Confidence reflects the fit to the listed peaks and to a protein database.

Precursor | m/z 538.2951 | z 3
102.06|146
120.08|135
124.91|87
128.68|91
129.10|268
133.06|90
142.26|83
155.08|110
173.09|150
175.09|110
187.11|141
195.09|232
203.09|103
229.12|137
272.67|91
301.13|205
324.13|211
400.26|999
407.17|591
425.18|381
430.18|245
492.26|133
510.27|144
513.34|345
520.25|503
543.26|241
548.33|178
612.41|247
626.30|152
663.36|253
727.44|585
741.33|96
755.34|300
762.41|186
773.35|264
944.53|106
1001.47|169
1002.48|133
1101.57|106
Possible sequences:
1. YHELTELDVLPGVK | 0.99
Modifications: none
Formula: C74H117N17O23
Error: +7.8 ppm
Matched intensity: 50%
Bonds covered: 8 of 13
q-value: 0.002
Neutral mass: 1611.863 Da
Residues the ladder does not order: Y1-H2, T5-E6, P11-K14
What each peak is:
ion	m/z
Imm-E	102.06
y1-H2O	129.10
int(PG)	155.08
int(LD)	229.12
b2	301.13
y4	400.26
b3	430.18
y5	513.34
b4	543.26
y6	612.41
b5-H2O	626.30
y7	727.44
b6-H2O	755.34
b6	773.35
b8	1001.47

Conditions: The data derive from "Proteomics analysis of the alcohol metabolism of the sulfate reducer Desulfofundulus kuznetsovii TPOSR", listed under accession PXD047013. The sample material stems from Desulfofundulus sp. TPOSR. The sample: strain: TPOSR (DSM 110707); genome: GCF_011393055.1; material: cells; treatment: methanol (20 mM) as electron donor; time: mid-exponential phase. Protein digestion was performed with trypsin. Precursors were fragmented using HCD; instrument: Orbitrap Exploris 480.